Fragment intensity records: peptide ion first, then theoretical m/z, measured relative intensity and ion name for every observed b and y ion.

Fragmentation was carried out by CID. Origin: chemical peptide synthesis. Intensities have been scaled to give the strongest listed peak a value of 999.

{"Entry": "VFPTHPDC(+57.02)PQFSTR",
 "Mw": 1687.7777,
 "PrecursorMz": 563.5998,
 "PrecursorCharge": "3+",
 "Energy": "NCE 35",
 "peakList": [[795.362,20,"y(13)++"],[721.828,999,"y(12)++"],[554.248,40,"y(9)++"],[247.144,130,"b(2)"]]}

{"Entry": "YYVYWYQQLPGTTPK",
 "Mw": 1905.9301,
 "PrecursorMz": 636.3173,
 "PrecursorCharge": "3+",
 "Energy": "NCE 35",
 "peakList": [[1307.609,105,"b(9)"],[1194.526,453,"b(8)"],[1066.467,46,"b(7)"],[938.408,128,"b(6)"],[872.441,35,"y(14)++"],[841.478,70,"y(8)"],[790.909,128,"y(13)++"],[775.345,290,"b(5)"],[741.375,116,"y(12)++"],[713.419,81,"y(7)"],[659.843,35,"y(11)++"],[600.335,999,"y(6)"],[589.266,267,"b(4)"],[566.803,81,"y(10)++"],[503.282,35,"y(5)"],[485.272,81,"y(9)++"],[446.261,23,"y(4)"],[426.202,151,"b(3)"],[421.243,58,"y(8)++"],[357.213,12,"y(7)++"],[345.213,12,"y(3)"],[327.134,174,"b(2)"],[300.671,139,"y(6)++"],[244.166,23,"y(2)"],[223.634,58,"y(4)++"]]}

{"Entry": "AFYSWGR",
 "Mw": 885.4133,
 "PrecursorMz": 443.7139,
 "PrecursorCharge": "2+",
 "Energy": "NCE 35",
 "peakList": [[668.315,999,"y(5)"],[655.287,10,"b(5)"],[505.252,280,"y(4)"],[469.208,60,"b(4)"],[418.220,100,"y(3)"],[408.195,30,"y(6)++"],[382.176,130,"b(3)"],[334.661,100,"y(5)++"],[232.140,40,"y(2)"],[219.113,280,"b(2)"]]}

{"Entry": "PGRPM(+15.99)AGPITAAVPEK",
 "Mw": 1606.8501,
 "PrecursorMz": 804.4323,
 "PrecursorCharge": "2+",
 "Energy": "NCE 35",
 "peakList": [[1510.805,10,"y(15)"],[1461.752,30,"b(15)"],[1297.682,30,"y(13)"],[1235.656,999,"b(13)"],[1136.588,90,"b(12)"],[1065.551,50,"b(11)"],[994.514,20,"b(10)"],[982.557,30,"y(10)"],[925.535,20,"y(9)"],[893.466,80,"b(9)"],[780.382,20,"b(8)"],[755.906,60,"y(15)++"],[731.380,80,"b(15)++"],[727.395,10,"y(14)++"],[715.398,90,"y(7)"],[683.329,40,"b(7)"],[666.858,20,"b(14)++"],[626.308,50,"b(6)"],[618.332,110,"b(13)++"],[614.351,20,"y(6)"],[568.798,240,"b(12)++"],[555.271,60,"b(5)"],[543.314,40,"y(5)"],[533.279,70,"b(11)++"],[497.761,30,"b(10)++"],[491.782,20,"y(10)++"],[472.277,60,"y(4)"],[463.271,10,"y(9)++"],[447.237,20,"b(9)++"],[414.745,20,"y(8)++"],[373.208,539,"y(3)"],[311.183,30,"b(3)"],[276.155,10,"y(2)"]]}

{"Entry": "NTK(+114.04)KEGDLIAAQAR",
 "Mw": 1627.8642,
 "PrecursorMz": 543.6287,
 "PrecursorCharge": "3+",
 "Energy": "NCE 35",
 "peakList": [[1000.506,40,"b(8)"],[887.422,20,"b(7)"],[857.484,10,"y(8)"],[772.395,10,"b(6)"],[757.918,10,"y(13)++"],[742.457,50,"y(7)"],[727.884,20,"b(13)++"],[715.373,40,"b(5)"],[707.394,110,"y(12)++"],[692.365,20,"b(12)++"],[629.373,300,"y(6)"],[628.336,50,"b(11)++"],[592.817,150,"b(10)++"],[586.331,70,"b(4)"],[557.299,180,"b(9)++"],[522.278,20,"y(10)++"],[516.289,999,"y(5)"],[500.757,190,"b(8)++"],[458.236,50,"b(3)"],[445.252,400,"y(4)"],[444.215,50,"b(7)++"],[374.215,80,"y(3)"],[371.732,20,"y(7)++"],[315.190,40,"y(6)++"],[258.648,20,"y(5)++"],[246.156,20,"y(2)"],[216.098,50,"b(2)"]]}

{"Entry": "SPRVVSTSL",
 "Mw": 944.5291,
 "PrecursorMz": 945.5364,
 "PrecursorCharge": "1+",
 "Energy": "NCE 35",
 "peakList": [[858.504,120,"y(8)"],[814.442,450,"b(8)"],[761.452,999,"y(7)"],[727.410,110,"b(7)"],[626.362,80,"b(6)"],[605.350,20,"y(6)"],[539.330,70,"b(5)"],[440.262,60,"b(4)"],[407.214,20,"y(4)"],[341.193,120,"b(3)"]]}

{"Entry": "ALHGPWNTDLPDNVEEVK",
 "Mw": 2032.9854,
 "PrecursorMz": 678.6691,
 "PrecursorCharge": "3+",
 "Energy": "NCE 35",
 "peakList": [[1157.568,30,"y(10)"],[1105.542,260,"b(10)"],[1042.542,60,"y(9)"],[992.458,140,"b(9)"],[944.447,100,"b(17)++"],[929.457,839,"y(8)"],[894.913,30,"b(16)++"],[877.432,40,"b(8)"],[856.910,10,"y(15)++"],[832.405,60,"y(7)"],[830.392,30,"b(15)++"],[776.384,40,"b(7)"],[765.870,30,"b(14)++"],[717.378,50,"y(6)"],[716.336,20,"b(13)++"],[662.341,70,"b(6)"],[659.315,30,"b(12)++"],[629.812,60,"y(11)++"],[603.335,60,"y(5)"],[601.801,40,"b(11)++"],[579.288,20,"y(10)++"],[553.275,609,"b(10)++"],[521.774,190,"y(9)++"],[504.266,70,"y(4)"],[496.733,360,"b(9)++"],[465.232,999,"y(8)++"],[439.219,40,"b(8)++"],[416.706,20,"y(7)++"],[388.696,10,"b(7)++"],[375.224,20,"y(3)"],[246.181,30,"y(2)"]]}